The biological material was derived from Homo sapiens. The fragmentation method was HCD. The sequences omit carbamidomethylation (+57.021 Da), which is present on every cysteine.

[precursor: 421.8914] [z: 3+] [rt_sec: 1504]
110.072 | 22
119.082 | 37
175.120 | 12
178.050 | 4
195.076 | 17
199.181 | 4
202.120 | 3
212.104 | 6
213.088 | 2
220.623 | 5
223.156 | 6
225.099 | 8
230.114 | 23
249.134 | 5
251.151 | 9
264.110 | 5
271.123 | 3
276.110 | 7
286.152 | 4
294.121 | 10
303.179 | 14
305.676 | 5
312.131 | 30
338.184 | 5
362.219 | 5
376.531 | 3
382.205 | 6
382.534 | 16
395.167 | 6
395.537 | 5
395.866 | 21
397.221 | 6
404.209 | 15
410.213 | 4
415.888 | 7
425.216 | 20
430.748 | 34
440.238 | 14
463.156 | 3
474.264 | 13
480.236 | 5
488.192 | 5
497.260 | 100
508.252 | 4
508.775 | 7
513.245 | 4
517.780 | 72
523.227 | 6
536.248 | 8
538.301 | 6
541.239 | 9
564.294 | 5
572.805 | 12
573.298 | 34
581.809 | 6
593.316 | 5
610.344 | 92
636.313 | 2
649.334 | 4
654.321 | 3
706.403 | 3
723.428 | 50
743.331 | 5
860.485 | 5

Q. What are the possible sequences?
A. TQSSHLIGHQR
How sure: almost certain, 99%

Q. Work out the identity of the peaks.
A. [(110.072, "imm(H)"), (175.120, "y1+"), (202.120, "a2+"), (212.104, "b2-H2O+"), (213.088, "b2-NH3+"), (220.623, "y3++"), (223.156, "int. HL-CO"), (225.099, "int. SH"), (230.114, "b2+"), (249.134, "y4++"), (251.151, "int. HL"), (271.123, "b5++"), (286.152, "y2-NH3+"), (294.121, "int. SSH-H2O"), (303.179, "y2+"), (305.676, "y5++"), (312.131, "int. SSH"), (338.184, "int. SHL"), (362.219, "y6++"), (404.209, "b8-NH3++"), (415.888, "precursor-H2O+++"), (425.216, "int. SSHL"), (430.748, "y7++"), (440.238, "y3+"), (474.264, "y8++"), (480.236, "y4-NH3+"), (497.260, "y4+"), (508.775, "y9-H2O++"), (513.245, "a5+"), (517.780, "y9++"), (523.227, "b5-H2O+"), (541.239, "b5+"), (572.805, "y10-H2O++"), (573.298, "y10-NH3++"), (581.809, "y10++"), (593.316, "y5-NH3+"), (610.344, "y5+"), (636.313, "b6-H2O+"), (654.321, "b6+"), (706.403, "y6-NH3+"), (723.428, "y6+"), (860.485, "y7+")]